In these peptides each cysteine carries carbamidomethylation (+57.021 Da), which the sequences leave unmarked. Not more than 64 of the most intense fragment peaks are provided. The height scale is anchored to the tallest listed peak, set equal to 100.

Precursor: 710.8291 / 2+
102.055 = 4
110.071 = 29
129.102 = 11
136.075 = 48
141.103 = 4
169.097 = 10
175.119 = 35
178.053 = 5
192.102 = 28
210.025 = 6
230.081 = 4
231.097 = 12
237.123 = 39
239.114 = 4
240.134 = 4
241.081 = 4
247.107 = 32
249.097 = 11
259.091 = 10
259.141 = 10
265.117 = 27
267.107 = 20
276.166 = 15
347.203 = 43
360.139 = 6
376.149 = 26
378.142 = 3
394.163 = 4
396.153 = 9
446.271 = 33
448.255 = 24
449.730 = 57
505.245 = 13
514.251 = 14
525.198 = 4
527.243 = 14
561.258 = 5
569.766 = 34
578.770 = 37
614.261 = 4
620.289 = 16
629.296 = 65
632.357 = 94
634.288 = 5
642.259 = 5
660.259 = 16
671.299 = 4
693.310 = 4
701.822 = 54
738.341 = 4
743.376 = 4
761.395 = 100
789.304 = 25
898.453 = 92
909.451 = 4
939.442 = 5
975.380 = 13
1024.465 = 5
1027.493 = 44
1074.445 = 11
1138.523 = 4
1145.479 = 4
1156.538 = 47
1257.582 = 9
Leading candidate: YTEEHEWVATR
P(correct): 99%
Modifications: none
Precursor mass error: +1.2 ppm
Source protein: Glycine cleavage system H protein (gcvH, A0A9R0UAE3)
Measured neutral mass: 1419.644 Da
Order taken from the database: none
Marked peaks:
- 761.395: y6
- 632.357: y5
- 898.453: y7
- 629.296: y10++
- 449.730: y7++
- 701.822: p-H2O++
- 136.075: imm. Y
- 1156.538: y9
- 1027.493: y8
- 347.203: y3
- 237.123: a2
- 578.770: y9++
- 175.119: y1
- 569.766: y9-H2O++
- 446.271: y4
- 247.107: b2-H2O
- 110.071: imm. H
- 265.117: b2
- 376.149: b3-H2O
- 789.304: b6
- 267.107: EH internal
- 660.259: b5
- 620.289: y10-H2O++
- 276.166: y2
- 514.251: y8++
- 505.245: y8-H2O++
- 975.380: b7
- 231.097: TE internal
- 249.097: EH-H2O internal
- 1074.445: b8
- 259.091: EE internal
- 259.141: y2-NH3
- 1257.582: y10
- 396.153: EEH internal
- 360.139: TEE internal
- 743.376: y6-H2O
- 394.163: b3
- 1145.479: b9
- 102.055: imm. E
- 239.114: EH-CO internal
- 241.081: EE-H2O internal
- 1138.523: y9-H2O
- 378.142: EEH-H2O internal

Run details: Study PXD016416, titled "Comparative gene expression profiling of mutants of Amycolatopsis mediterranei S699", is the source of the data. Species sampled: Amycolatopsis mediterranei S699. Conditions of this sample: material: cells. Proteins were cut into peptides with trypsin. Acquired on Q Exactive.